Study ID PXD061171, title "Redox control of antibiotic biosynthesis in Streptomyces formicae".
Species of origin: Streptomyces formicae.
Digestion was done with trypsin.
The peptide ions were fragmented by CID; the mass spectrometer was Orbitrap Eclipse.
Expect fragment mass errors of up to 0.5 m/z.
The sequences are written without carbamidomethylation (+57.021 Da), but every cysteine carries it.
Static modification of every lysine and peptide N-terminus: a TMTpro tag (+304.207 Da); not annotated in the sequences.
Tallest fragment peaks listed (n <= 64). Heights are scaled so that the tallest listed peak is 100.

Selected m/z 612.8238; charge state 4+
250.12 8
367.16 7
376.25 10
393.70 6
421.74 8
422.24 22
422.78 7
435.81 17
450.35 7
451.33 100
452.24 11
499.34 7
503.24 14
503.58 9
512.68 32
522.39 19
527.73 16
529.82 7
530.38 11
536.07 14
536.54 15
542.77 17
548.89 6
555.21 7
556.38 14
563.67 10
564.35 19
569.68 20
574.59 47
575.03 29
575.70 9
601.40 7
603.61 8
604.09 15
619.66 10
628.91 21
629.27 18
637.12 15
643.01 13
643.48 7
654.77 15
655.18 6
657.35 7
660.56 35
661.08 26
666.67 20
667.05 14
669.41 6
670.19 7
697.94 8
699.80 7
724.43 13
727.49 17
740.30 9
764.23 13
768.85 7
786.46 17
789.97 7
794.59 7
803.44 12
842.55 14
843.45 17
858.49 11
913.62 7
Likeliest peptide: APQGQGPGGGGGGGGGGTLDSAK
Estimated probability: 0.90
Other contenders: -
Formula: C89[13C]14H168N28[15N]4O36; Calculated monoisotopic mass: 2447.2650 Da; Bond coverage: 10 of 22; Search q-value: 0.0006; Protein match: Lipoprotein (KY5_7457, A0A291QM08); Position in protein: 98-120; Organism: Streptomyces formicae; Measured neutral mass: 2447.266 Da; Residues the ladder does not order: P2-Q3, G4-Q5, P7-G9, G17-L19, D20-S21
Matched peaks: 451.33 -> y1, 660.56 -> y13-H2O 2+, 522.39 -> y2, 843.45 -> b6, 786.46 -> b5, 727.49 -> b16 2+, 724.43 -> y4, 803.44 -> y17 2+, 452.24 -> y1 iso1, 376.25 -> b1, 697.94 -> y14 2+, 601.40 -> b3, 669.41 -> y13 2+